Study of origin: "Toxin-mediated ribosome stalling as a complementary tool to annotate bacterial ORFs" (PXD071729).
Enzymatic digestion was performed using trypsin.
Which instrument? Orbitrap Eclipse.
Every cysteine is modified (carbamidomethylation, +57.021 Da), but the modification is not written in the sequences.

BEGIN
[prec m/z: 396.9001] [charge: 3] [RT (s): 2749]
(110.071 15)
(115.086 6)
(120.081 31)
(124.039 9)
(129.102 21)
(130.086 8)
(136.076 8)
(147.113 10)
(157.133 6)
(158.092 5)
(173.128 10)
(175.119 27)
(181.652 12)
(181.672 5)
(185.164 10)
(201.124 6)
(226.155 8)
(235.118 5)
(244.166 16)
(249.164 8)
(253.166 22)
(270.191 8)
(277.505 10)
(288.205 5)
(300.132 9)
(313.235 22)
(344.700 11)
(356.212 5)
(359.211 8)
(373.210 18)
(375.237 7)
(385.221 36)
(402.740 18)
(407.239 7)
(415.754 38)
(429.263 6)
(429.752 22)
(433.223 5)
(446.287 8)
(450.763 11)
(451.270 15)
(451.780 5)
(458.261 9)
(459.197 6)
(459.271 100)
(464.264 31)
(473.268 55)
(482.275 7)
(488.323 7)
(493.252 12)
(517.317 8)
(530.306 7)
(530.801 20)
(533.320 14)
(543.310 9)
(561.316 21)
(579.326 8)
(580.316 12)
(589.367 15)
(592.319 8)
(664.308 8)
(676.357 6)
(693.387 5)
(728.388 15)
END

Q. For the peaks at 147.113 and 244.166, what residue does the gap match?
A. The interval measures 97.053 and matches proline (P), residue mass 97.053.

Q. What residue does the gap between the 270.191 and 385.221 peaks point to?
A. The gap equals 115.030 and corresponds to aspartate (D), which has a residue mass of 115.027.

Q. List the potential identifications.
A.
1. IRDFRGLSPK: near certain, 99%

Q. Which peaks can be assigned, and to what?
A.
imm(F) 120.081
y1-H2O 129.102
y1-NH3 130.086
y1 147.113
y2-H2O 226.155
y2 244.166
b2-NH3 253.166
b2 270.191
b5^2+ 344.700
b6^2+ 373.210
b3 385.221
y7^2+ 402.740
b7^2+ 429.752
b8-H2O^2+ 464.264
b8^2+ 473.268
b6-NH3 728.388